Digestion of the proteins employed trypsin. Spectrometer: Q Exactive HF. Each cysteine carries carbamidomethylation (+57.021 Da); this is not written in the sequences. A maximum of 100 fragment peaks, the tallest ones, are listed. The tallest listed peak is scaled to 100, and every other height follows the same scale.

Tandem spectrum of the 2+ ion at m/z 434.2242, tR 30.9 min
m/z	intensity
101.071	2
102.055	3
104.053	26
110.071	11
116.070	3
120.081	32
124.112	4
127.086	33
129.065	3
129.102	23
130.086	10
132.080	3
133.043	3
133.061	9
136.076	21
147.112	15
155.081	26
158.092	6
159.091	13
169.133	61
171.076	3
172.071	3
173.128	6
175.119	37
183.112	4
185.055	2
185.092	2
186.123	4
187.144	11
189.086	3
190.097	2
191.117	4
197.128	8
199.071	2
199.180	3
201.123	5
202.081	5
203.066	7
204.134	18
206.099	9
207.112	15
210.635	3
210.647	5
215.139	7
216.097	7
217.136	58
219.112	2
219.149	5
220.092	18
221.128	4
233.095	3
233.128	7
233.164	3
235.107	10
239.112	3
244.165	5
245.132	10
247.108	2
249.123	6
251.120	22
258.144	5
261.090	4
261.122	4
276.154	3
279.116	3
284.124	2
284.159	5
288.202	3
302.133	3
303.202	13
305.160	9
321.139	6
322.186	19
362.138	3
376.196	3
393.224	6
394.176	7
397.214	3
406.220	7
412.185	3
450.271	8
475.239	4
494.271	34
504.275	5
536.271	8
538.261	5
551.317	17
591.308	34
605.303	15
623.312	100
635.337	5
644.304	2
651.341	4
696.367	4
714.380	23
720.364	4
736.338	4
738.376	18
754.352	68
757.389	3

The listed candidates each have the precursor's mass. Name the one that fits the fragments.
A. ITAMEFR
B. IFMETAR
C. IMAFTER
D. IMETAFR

Choose D, IMETAFR. Totals of matched b and y ions: 4 for A, 2 for B, 4 for C and 7 for D.

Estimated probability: 99%
Peak annotations:
175.119 → y1
322.186 → y2
393.224 → y3
494.271 → y4
623.312 → y5
754.352 → y6
245.132 → b2
158.092 → y1-NH3
305.160 → y2-NH3
376.196 → y3-NH3
605.303 → y5-H2O
736.338 → y6-H2O
217.136 → a2
284.124 → int ETA-H2O
302.133 → int ETA
362.138 → int MET
102.055 → E immonium
104.053 → M immonium
120.081 → F immonium